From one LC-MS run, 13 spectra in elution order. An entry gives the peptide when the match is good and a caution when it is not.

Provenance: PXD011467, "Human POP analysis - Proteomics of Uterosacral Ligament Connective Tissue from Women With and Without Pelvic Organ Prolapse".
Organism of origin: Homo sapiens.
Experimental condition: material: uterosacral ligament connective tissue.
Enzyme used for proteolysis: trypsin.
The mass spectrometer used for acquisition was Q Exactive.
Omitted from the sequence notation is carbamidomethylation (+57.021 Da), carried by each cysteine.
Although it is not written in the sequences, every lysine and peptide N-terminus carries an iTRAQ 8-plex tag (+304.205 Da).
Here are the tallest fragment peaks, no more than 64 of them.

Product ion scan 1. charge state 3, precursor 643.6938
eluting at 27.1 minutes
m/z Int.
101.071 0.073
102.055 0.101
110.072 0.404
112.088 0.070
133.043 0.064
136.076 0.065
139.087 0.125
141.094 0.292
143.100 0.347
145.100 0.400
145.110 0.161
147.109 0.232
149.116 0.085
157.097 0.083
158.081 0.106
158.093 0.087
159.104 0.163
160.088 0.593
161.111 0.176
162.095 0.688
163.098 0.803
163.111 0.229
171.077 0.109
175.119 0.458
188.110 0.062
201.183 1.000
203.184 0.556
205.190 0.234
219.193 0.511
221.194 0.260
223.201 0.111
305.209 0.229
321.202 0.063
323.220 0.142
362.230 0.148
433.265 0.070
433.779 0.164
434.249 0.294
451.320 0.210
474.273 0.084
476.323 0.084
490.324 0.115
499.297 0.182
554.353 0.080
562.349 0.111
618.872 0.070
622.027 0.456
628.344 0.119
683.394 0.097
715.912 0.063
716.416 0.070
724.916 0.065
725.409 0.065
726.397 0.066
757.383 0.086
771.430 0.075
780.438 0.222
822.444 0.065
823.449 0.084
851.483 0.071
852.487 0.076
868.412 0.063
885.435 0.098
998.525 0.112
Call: EKLQEEM(+15.99)LQR at M+1 [75%]
Precursor neutral mass: 1928.060 Da (M+1 peak)
Fragment matches:
101.071: immonium Q
102.055: immonium E
112.088: immonium R-NH3
158.093: y1-NH3
175.119: y1
433.779: b2²⁺
434.249: b1
490.324: b3²⁺
499.297: y4-CH4SO
554.353: b4²⁺
618.872: b5²⁺
622.027: parent-CH4SO³⁺
628.344: y5-CH4SO
683.394: b6²⁺
757.383: y6-CH4SO
998.525: y8-CH4SO

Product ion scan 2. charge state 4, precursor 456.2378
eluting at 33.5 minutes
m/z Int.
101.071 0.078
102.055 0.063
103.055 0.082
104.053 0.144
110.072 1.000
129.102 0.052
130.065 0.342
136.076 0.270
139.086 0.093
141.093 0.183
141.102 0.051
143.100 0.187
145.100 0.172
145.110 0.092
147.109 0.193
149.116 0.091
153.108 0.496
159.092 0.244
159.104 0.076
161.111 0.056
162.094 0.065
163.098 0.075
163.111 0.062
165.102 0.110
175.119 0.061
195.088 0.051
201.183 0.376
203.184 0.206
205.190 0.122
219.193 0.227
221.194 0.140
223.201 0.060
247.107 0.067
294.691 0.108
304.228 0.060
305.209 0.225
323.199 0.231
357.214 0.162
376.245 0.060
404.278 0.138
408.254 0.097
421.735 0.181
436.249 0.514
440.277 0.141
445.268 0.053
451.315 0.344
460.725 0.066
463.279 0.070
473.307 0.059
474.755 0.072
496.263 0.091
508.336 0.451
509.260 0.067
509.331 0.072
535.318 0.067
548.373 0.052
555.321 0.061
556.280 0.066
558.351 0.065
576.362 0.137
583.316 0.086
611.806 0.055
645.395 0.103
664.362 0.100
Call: MFQYDSTHGK [99%]
Modifications: only the fixed ones
Protein: Glyceraldehyde-3-phosphate dehydrogenase (GAPDH, P04406)
Precursor neutral mass: 1820.922 Da
Specificity: one end was not made by the enzyme
Fragment matches:
101.071: immonium Q
104.053: immonium M
110.072: immonium H
136.076: immonium Y
305.209: intact tag
323.199: y3²⁺
408.254: a1
436.249: b1
451.315: y1
474.755: y6²⁺
508.336: y2
555.321: a2
556.280: y7²⁺
583.316: b2
611.806: y8-NH3²⁺
645.395: y3

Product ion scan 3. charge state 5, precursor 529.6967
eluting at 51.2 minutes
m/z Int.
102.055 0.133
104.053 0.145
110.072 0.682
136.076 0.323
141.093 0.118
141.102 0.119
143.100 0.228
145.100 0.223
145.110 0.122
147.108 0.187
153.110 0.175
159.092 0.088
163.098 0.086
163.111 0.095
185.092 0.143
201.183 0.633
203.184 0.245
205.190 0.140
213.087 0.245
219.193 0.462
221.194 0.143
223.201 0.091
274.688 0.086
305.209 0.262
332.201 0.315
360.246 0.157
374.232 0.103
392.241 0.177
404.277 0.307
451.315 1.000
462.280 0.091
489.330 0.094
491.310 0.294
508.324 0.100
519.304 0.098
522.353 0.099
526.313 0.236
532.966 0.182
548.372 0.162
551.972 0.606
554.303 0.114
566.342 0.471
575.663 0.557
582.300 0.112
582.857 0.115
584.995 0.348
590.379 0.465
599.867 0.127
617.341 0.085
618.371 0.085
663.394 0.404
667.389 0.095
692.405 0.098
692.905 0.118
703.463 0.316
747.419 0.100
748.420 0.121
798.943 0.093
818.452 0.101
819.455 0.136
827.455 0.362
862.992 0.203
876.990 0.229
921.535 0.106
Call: SVVLMSHLGRPDGVPMPDK at M+1 [99%]
Modifications: only the fixed ones
Protein: Phosphoglycerate kinase 1 (PGK1, P00558)
Precursor neutral mass: 2643.447 Da (M+1 peak)
Fragment matches:
104.053: immonium M
110.072: immonium H
185.092: internal-PD-CO
213.087: internal-PD
305.209: intact tag
332.201: y3²⁺
392.241: b1
451.315: y1
491.310: b2
532.966: b12³⁺
551.972: b13³⁺
566.342: y2
584.995: b14³⁺
590.379: b3
617.341: b15³⁺
663.394: y3
692.905: b10²⁺
703.463: b4
798.943: b12²⁺
818.452: b13-H2O²⁺
827.455: b13²⁺
876.990: b14²⁺
921.535: b6

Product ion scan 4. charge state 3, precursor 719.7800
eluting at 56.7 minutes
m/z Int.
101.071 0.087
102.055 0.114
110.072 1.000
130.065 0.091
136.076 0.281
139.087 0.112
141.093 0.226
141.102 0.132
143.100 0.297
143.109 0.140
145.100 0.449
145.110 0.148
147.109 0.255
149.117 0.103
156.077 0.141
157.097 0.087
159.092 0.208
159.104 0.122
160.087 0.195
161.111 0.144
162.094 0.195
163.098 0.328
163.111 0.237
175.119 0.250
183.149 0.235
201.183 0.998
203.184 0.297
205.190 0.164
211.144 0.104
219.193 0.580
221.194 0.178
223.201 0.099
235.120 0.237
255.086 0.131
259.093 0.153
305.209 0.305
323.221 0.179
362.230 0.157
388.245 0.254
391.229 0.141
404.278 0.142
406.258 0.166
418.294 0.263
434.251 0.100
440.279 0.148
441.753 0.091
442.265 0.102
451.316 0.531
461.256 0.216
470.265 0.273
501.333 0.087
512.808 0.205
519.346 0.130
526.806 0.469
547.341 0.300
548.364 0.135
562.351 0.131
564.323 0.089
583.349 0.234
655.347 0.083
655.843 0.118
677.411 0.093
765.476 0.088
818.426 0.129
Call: IEPHTGLLLLSVQK at M+1 [99%]
Modifications: only the fixed ones
Protein: Desmoplakin (DSP, P15924)
Precursor neutral mass: 2156.318 Da (M+1 peak)
Fragment matches:
101.071: immonium Q
102.055: immonium E
110.072: immonium H
391.229: b4²⁺
418.294: b1
441.753: b5²⁺
451.316: y1
461.256: b6-H2O²⁺
470.265: b6²⁺
519.346: a2
526.806: b7²⁺
547.341: b2
562.351: y2-NH3
583.349: b8²⁺
765.476: y4

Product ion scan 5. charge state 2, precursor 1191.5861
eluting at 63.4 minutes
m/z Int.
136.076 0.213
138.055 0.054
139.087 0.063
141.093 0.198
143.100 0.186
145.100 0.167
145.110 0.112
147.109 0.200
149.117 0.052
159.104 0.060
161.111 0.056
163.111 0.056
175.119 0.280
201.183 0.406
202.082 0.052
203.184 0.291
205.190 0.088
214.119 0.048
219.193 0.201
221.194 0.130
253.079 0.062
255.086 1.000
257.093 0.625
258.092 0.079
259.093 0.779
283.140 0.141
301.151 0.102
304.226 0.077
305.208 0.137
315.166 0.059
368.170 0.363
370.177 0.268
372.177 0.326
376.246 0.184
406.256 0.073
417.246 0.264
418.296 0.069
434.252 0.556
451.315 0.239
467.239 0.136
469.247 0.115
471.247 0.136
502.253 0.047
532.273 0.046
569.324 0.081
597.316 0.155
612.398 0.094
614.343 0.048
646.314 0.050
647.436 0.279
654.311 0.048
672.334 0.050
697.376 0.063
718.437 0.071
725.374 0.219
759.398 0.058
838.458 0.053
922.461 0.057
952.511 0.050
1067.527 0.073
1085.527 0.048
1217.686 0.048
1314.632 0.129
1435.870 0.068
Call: EYQLNDSAAYYLNDLER at M+1 [99%]
Modifications: only the fixed ones
Protein: Guanine nucleotide-binding protein G(i) subunit alpha-2 (GNAI2, P04899)
Precursor neutral mass: 2381.158 Da (M+1 peak)
Fragment matches:
136.076: immonium Y
175.119: y1
406.256: a1
417.246: y3
434.252: b1
532.273: y4
569.324: a2
597.316: b2
646.314: y5
697.376: a3
725.374: b3
759.398: y6
838.458: b4
922.461: y7
952.511: b5
1067.527: b6
1085.527: y8
1314.632: y11

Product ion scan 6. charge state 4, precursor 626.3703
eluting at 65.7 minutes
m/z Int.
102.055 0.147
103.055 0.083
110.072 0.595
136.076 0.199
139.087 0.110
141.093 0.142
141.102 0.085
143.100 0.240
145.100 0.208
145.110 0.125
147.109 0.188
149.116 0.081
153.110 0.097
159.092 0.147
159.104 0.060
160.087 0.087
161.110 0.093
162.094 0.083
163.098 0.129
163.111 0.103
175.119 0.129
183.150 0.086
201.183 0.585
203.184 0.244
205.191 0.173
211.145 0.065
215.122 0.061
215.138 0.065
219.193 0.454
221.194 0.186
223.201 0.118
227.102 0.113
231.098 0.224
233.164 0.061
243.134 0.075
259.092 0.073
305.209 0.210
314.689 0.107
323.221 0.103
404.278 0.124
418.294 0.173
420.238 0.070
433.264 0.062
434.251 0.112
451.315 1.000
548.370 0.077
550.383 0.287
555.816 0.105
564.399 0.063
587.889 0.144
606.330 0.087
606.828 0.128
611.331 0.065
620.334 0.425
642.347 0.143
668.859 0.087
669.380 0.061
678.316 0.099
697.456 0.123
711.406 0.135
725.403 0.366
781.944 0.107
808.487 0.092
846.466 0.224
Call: EEDKEPLIELFVK at M+1 [99%]
Modifications: only the fixed ones
Protein: Chloride intracellular channel protein 4 (CLIC4, Q9Y696)
Precursor neutral mass: 2501.452 Da (M+1 peak)
Fragment matches:
102.055: immonium E
305.209: intact tag
434.251: b1
451.315: y1
550.383: y2
555.816: b4²⁺
611.331: b5-H2O²⁺
620.334: b5²⁺
668.859: b6²⁺
678.316: b3
697.456: y3
725.403: b7²⁺
781.944: b8²⁺
846.466: b9²⁺

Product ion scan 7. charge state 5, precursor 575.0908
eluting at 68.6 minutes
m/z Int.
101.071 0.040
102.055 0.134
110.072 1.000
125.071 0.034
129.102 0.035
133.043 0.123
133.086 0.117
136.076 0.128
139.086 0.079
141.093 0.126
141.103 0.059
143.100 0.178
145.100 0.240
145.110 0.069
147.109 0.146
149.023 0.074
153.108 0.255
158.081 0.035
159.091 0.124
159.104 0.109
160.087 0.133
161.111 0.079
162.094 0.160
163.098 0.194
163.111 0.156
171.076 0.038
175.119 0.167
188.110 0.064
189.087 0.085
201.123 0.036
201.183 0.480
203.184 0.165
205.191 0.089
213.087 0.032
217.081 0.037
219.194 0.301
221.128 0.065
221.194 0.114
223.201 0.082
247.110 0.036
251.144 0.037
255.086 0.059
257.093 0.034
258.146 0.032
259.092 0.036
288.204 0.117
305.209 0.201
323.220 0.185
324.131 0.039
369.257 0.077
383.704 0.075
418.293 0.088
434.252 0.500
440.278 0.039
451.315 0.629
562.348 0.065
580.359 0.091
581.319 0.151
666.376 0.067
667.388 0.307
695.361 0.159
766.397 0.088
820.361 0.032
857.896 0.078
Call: EFNAETFTFHADICTLSEK at M+3 [90%]
Modifications: only the fixed ones
Protein: Albumin (ALB, P02768)
Precursor neutral mass: 2870.418 Da (M+3 peak)
Fragment matches:
102.055: immonium E
110.072: immonium H
133.043: immonium C(cam)
305.209: intact tag
434.252: b1
451.315: y1
562.348: y2-H2O
580.359: y2
581.319: b2
667.388: y3
695.361: b3
766.397: b4
857.896: b12²⁺

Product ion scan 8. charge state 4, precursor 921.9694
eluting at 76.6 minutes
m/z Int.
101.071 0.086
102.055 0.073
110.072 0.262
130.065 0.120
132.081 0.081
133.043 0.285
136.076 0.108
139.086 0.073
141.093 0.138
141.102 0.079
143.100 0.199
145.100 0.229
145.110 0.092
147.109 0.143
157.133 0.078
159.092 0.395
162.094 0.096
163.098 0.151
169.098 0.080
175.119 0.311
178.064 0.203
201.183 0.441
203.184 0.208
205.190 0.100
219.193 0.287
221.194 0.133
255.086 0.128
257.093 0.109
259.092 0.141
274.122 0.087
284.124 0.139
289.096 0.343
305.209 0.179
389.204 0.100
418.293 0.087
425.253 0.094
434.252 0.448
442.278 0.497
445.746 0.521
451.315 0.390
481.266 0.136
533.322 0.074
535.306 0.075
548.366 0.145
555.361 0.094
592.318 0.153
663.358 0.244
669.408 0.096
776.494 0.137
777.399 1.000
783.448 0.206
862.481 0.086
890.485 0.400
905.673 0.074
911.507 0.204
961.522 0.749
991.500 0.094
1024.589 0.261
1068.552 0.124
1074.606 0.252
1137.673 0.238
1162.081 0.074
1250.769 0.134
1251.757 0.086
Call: ETGANLAICQWGFDDEANHLLLQNNLPAVR at M+1 [95%]
Modifications: only the fixed ones
Protein: T-complex protein 1 subunit epsilon (CCT5, P48643)
Precursor neutral mass: 3683.848 Da (M+1 peak)
Fragment matches:
101.071: immonium Q
102.055: immonium E
110.072: immonium H
133.043: immonium C(cam)
141.102: internal-PA-CO
159.092: immonium W
169.098: internal-PA
175.119: y1
274.122: internal-IC
289.096: internal-CQ
425.253: y4-NH3
434.252: b1
442.278: y4
535.306: b2
555.361: y5
592.318: b3
663.358: b4
669.408: y6
777.399: b5
783.448: y7
890.485: b6
911.507: y8
961.522: b7
1024.589: y9
1068.552: y19²⁺
1074.606: b8
1137.673: y10
1250.769: y11

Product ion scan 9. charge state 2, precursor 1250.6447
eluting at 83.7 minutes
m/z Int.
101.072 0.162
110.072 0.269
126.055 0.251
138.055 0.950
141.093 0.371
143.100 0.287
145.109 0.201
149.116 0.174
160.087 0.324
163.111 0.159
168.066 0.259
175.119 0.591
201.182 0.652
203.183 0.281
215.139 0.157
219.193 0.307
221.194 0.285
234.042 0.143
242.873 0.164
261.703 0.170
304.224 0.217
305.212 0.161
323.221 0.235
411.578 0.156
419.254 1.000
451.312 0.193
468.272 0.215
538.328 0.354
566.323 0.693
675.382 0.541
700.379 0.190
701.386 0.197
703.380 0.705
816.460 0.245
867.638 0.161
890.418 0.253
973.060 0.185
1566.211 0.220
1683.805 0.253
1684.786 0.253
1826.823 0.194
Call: NFHIFYQLLEGGEEETLR at M+1 [85%]
Modifications: only the fixed ones
Protein: Unconventional myosin-Ic (MYO1C, O00159)
Precursor neutral mass: 2499.275 Da (M+1 peak)
Fragment matches:
101.072: immonium Q
110.072: immonium H
175.119: y1
305.212: intact tag
419.254: b1
538.328: a2
566.323: b2
675.382: a3
703.380: b3
816.460: b4
890.418: y8
1683.805: y14

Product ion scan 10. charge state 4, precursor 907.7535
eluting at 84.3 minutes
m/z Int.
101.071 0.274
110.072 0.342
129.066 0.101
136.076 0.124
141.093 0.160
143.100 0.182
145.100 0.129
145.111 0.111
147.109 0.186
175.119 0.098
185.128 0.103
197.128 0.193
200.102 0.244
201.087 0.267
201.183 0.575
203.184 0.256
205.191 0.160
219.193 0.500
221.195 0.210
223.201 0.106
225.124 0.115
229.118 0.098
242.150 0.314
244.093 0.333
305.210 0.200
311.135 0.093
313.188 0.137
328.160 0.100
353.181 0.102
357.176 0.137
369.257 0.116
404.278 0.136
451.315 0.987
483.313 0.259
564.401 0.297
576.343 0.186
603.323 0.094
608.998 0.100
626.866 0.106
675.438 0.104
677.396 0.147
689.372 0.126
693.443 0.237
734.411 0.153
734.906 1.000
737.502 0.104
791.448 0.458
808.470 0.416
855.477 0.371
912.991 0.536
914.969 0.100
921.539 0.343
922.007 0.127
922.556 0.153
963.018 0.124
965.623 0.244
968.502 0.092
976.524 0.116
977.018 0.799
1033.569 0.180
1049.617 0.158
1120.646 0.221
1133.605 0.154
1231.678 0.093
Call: KLDGETTDLQDQIAELQAQIDELK at M+1 [98%]
Modifications: only the fixed ones
Protein: Myosin-10 (MYH10, P35580)
Precursor neutral mass: 3626.985 Da (M+1 peak)
Fragment matches:
101.071: immonium Q
185.128: internal-IA
200.102: internal-QA
201.087: internal-AE
229.118: internal-LD
242.150: internal-LQ
244.093: internal-QD
305.210: intact tag
313.188: internal-QIA
328.160: internal-QAQ
357.176: internal-DLQ
369.257: b1²⁺
451.315: y1
483.313: b3²⁺
564.401: y2
576.343: b5²⁺
626.866: b6²⁺
675.438: y3-H2O
677.396: b7²⁺
693.443: y3
734.906: b8²⁺
737.502: b1
791.448: b9²⁺
808.470: y4
855.477: b10²⁺
912.991: b11²⁺
921.539: y5
965.623: b3
968.502: b12-NH3²⁺
977.018: b12²⁺
1033.569: b13²⁺
1049.617: y6
1120.646: y7
1133.605: b15²⁺
1231.678: y8-NH3

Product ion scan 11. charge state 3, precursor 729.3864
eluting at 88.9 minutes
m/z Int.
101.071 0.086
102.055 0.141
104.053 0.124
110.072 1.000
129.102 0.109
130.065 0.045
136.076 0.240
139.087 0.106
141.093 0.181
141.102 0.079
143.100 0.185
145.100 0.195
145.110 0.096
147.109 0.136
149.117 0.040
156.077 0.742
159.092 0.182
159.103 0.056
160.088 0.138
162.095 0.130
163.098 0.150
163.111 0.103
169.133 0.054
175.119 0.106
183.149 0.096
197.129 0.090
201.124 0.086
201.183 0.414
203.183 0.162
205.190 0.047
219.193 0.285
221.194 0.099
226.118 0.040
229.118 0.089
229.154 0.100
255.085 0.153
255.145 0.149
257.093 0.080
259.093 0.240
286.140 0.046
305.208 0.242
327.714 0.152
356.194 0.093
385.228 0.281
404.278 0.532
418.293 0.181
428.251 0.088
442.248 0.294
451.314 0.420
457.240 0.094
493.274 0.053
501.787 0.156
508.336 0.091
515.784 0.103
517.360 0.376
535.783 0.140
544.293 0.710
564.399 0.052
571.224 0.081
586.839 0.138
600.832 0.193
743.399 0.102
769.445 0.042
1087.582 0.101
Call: VIHDNFGIVEGLMTTVH [99%]
Modifications: only the fixed ones
Protein: Glyceraldehyde-3-phosphate dehydrogenase (GAPDH, P04406)
Precursor neutral mass: 2185.137 Da
Specificity: one end was not made by the enzyme
Fragment matches:
102.055: immonium E
104.053: immonium M
110.072: immonium H
156.077: y1
201.124: internal-TV
229.118: internal-VE
255.145: y2
286.140: internal-VEG
327.714: b3²⁺
356.194: y3
385.228: b4²⁺
404.278: b1
442.248: b5²⁺
457.240: y4
515.784: b6²⁺
517.360: b2
535.783: b7-NH3²⁺
544.293: b7²⁺
600.832: b8²⁺
743.399: b11²⁺
769.445: b4
1087.582: b7

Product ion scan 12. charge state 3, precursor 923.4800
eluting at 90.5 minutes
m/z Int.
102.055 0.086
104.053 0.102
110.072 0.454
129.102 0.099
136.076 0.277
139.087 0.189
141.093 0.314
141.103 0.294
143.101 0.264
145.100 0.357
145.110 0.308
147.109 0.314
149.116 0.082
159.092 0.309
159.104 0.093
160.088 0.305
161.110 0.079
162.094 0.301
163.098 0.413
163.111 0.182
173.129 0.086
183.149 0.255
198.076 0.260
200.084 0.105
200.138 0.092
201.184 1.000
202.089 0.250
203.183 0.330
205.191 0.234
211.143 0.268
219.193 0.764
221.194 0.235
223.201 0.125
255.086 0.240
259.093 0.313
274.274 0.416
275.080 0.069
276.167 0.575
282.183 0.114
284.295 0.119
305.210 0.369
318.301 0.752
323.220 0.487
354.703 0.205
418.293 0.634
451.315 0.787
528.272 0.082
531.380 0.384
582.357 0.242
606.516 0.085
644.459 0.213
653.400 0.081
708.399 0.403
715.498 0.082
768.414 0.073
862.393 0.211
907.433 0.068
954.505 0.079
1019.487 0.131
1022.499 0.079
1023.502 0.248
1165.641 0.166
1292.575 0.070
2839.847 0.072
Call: LLLAGYDDFNCNIWDAMK at M+1 [80%]; LLLAGYDDFN(+0.98)CNIWDAMK [5%]; LLLAGYDDFNCN(+0.98)IWDAMK [5%]
Protein: Guanine nucleotide-binding protein G(I)/G(S)/G(T) subunit beta-2 (GNB2, P62879)
Precursor neutral mass: 2767.418 Da (M+1 peak)
Fragment matches for the leading candidate:
104.053: immonium M
136.076: immonium Y
159.092: immonium W
305.210: intact tag
418.293: b1
451.315: y1
531.380: b2
582.357: y2
644.459: b3
653.400: y3
715.498: b4
768.414: y4
954.505: y5
1165.641: b8

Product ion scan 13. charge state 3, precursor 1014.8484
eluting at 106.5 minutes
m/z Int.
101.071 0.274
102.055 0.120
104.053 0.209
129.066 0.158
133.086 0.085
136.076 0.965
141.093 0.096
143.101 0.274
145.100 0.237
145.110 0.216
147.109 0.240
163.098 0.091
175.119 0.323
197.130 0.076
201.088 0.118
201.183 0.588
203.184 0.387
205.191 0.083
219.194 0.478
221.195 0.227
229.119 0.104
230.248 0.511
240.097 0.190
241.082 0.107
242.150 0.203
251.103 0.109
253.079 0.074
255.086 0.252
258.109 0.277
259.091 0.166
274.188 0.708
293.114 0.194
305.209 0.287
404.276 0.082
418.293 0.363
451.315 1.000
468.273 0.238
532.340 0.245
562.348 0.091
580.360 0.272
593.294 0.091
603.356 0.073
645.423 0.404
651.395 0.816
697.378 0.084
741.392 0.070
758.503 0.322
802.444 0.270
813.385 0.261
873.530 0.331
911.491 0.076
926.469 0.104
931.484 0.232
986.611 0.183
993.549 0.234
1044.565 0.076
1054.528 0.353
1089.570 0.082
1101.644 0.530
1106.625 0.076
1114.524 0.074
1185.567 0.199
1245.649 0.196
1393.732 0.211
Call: YCGQLQMIQEQISNLEAQITDVR at M+1 [98%]
Modifications: only the fixed ones
Protein: Keratin, type I cytoskeletal 9 (KRT9, P35527)
Precursor neutral mass: 3041.523 Da (M+1 peak)
Fragment matches:
101.071: immonium Q
102.055: immonium E
104.053: immonium M
136.076: immonium Y
175.119: y1
274.188: y2
468.273: b1
802.444: y7
813.385: b4
926.469: b5
931.484: y8
1044.565: y9
1054.528: b6
1185.567: b7
1245.649: y11